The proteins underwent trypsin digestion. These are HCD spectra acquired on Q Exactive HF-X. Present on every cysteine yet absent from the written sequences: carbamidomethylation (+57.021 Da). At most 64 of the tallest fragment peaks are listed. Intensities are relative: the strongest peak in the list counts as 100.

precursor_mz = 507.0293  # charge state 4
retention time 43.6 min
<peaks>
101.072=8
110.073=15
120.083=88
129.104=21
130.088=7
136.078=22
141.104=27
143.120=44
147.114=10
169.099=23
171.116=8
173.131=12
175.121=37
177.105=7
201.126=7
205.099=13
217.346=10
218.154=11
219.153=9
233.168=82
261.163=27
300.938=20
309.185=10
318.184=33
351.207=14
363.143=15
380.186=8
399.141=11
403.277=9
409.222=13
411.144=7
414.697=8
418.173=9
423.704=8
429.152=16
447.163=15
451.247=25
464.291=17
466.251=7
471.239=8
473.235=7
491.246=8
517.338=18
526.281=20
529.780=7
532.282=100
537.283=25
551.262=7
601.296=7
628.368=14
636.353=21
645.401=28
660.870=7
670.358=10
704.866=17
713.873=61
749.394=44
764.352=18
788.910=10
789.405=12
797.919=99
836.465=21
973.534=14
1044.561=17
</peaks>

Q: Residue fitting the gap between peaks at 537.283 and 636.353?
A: For a gap of 99.070, the match is valine (V), with residue mass 99.068.

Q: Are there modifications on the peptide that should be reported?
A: No modification to report.

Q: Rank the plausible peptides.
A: IFGIPASGTHAHSLVQAYR
Est. probability: 99%

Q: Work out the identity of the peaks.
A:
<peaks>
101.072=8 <imm Q>
110.073=15 <imm H>
120.083=88 <imm F>
129.104=21 <unknown>
130.088=7 <unknown>
136.078=22 <imm Y>
141.104=27 <internal PA-CO>
143.120=44 <internal GI-CO>
147.114=10 <unknown>
169.099=23 <internal PA>
171.116=8 <internal GI>
173.131=12 <internal SL-CO>
175.121=37 <y1+>
177.105=7 <internal FG-CO>
201.126=7 <internal SL>
205.099=13 <internal FG>
217.346=10 <unknown>
218.154=11 <unknown>
219.153=9 <unknown>
233.168=82 <a2+>
261.163=27 <b2+>
300.938=20 <unknown>
309.185=10 <unknown>
318.184=33 <b3+>
351.207=14 <unknown>
363.143=15 <unknown>
380.186=8 <unknown>
399.141=11 <unknown>
403.277=9 <unknown>
409.222=13 <y3+>
411.144=7 <unknown>
414.697=8 <unknown>
418.173=9 <unknown>
423.704=8 <unknown>
429.152=16 <unknown>
447.163=15 <unknown>
451.247=25 <unknown>
464.291=17 <unknown>
466.251=7 <unknown>
471.239=8 <unknown>
473.235=7 <unknown>
491.246=8 <unknown>
517.338=18 <unknown>
526.281=20 <unknown>
529.780=7 <unknown>
532.282=100 <y15+++>
537.283=25 <y4+>
551.262=7 <internal PASGTH>
601.296=7 <unknown>
628.368=14 <unknown>
636.353=21 <y5+>
645.401=28 <unknown>
660.870=7 <unknown>
670.358=10 <y12++>
704.866=17 <y13-H2O++>
713.873=61 <y13++>
749.394=44 <y14++>
764.352=18 <unknown>
788.910=10 <y15-H2O++>
789.405=12 <y15-NH3++>
797.919=99 <y15++>
836.465=21 <y7+>
973.534=14 <y8+>
1044.561=17 <y9+>
</peaks>

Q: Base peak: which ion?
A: Peak at m/z 532.282, assigned y15+++: the last 15 residues (PASGTHAHSLVQAYR), charge 3+.

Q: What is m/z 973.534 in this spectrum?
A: That's y8+ at m/z 973.534, in other words the last 8 residues (HSLVQAYR), charge 1+.

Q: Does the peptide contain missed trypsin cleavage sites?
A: No.